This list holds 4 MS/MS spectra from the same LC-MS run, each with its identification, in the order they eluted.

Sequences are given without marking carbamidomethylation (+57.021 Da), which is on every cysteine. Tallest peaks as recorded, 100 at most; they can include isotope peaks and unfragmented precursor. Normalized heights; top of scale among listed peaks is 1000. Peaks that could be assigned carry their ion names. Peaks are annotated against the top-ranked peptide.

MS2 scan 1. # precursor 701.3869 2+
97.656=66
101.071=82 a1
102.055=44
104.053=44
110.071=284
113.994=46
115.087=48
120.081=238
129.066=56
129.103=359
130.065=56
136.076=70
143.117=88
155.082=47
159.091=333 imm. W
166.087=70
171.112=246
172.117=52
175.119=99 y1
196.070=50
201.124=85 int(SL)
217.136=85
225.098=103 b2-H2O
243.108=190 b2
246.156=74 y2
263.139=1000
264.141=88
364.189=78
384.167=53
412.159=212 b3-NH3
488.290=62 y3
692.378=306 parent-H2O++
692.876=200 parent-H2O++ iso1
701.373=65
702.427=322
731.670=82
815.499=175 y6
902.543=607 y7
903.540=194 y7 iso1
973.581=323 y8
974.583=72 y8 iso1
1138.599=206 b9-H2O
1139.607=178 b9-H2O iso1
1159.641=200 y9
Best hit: QNWASLTLK[GG]AR (confidence 0.90)
Mass error: +4.8 ppm

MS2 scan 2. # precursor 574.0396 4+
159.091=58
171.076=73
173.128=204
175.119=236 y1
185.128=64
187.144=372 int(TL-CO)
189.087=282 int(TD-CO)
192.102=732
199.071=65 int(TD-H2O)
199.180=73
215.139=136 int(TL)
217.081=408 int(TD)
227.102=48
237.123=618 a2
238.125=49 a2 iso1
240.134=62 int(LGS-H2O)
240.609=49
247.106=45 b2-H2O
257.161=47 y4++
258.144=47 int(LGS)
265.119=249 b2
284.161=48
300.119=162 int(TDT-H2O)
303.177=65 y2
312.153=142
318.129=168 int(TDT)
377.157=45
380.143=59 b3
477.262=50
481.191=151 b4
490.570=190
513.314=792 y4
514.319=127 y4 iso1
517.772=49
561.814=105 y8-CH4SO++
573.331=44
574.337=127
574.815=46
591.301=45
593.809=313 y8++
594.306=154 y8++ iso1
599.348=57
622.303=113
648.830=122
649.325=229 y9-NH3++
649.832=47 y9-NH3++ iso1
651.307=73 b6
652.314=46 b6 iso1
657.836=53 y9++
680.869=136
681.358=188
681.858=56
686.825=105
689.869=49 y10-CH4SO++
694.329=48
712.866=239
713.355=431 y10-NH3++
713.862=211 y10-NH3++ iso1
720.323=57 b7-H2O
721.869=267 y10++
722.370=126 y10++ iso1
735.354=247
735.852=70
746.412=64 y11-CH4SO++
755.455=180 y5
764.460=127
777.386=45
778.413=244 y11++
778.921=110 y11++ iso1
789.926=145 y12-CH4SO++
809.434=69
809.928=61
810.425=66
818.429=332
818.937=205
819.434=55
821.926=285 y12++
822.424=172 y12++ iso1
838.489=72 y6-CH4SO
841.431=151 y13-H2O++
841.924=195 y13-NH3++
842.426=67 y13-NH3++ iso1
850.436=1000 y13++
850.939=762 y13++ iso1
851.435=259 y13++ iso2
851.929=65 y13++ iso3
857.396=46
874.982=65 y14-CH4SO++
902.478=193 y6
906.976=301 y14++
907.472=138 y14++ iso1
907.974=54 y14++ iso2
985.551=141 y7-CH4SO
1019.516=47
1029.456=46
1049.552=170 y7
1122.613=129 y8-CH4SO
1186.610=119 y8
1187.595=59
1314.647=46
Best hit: YTDTLGSIQQHFM[Oxidation]K[GG]PLQR (confidence 0.99)
Mass error: -1.2 ppm | Protein: Proto-oncogene vav (Vav1, P27870) | Protein's organism: Mus musculus

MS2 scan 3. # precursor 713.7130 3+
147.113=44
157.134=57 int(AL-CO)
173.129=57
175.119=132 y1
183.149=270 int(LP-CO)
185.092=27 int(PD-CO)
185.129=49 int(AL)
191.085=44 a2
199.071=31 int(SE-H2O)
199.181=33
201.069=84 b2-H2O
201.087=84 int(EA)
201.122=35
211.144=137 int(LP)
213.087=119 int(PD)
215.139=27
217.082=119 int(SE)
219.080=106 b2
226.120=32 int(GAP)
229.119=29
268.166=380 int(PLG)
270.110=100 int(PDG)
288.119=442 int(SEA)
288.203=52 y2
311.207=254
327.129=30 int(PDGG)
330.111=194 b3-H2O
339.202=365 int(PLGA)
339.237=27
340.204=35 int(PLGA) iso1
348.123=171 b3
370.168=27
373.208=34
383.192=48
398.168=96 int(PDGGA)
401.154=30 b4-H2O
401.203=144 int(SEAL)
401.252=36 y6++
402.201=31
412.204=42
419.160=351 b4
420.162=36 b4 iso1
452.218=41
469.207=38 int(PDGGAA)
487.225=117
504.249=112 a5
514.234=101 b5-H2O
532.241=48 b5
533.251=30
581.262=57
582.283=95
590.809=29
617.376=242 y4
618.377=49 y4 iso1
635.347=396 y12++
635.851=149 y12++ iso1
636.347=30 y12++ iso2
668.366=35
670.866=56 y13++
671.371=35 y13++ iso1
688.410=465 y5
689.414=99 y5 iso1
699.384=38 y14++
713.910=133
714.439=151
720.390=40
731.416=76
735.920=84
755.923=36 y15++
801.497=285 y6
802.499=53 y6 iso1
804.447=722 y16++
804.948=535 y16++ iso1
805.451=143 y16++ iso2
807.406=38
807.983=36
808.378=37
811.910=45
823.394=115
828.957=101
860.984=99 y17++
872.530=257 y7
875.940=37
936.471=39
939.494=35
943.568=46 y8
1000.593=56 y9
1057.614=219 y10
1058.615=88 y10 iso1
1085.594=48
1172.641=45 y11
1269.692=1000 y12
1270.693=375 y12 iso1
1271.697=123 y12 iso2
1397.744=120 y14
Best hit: MSEALPLGAPDGGAALASK[GG]LR (confidence 0.99)
Mass error: +0.8 ppm | Protein: Runt-related transcription factor (Runx1, Q3UM65) | Protein's organism: Mus musculus

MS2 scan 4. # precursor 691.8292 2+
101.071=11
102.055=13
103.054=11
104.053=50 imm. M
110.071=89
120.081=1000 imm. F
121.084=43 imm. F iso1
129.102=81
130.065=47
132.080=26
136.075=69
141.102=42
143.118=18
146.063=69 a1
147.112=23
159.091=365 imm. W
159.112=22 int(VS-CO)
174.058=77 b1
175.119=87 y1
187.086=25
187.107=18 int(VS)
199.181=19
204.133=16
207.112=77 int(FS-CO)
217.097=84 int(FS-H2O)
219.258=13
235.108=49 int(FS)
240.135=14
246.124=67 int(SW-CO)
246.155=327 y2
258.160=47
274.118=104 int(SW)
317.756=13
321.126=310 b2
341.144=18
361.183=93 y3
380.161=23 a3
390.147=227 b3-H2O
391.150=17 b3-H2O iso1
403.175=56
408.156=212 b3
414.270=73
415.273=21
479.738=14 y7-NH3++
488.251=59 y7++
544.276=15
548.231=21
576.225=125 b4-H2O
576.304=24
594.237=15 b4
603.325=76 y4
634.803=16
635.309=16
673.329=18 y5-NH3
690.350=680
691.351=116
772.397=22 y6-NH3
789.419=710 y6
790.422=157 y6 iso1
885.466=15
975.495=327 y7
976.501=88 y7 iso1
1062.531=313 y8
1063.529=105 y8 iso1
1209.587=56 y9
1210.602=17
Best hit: [Acetyl]-MFSWVSK[GG]DAR (confidence 0.99)
Mass error: -0.7 ppm | Protein: EH domain-containing protein 1 (Ehd1, Q9WVK4) | Protein's organism: Mus musculus

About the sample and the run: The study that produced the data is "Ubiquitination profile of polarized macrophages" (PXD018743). The sample derives from Mus musculus. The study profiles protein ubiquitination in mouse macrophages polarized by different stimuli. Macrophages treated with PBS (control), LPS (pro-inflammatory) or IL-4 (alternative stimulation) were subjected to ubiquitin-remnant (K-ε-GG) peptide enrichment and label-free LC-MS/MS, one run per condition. Urea lysis, DTT reduction, iodoacetamide alkylation, trypsin digestion, C18 desalting, K-ε-GG antibody enrichment (PTMScan); nanoLC on 30 cm C18 column, Q Exactive Plus data-dependent top 10, positive mode. Sample conditions: material: macrophages; treatment: lipopolysaccharide; extract: K-ε-GG ubiquitin remnant peptide enrichment. The enzyme used for digestion was trypsin. The peptide ions were fragmented by HCD.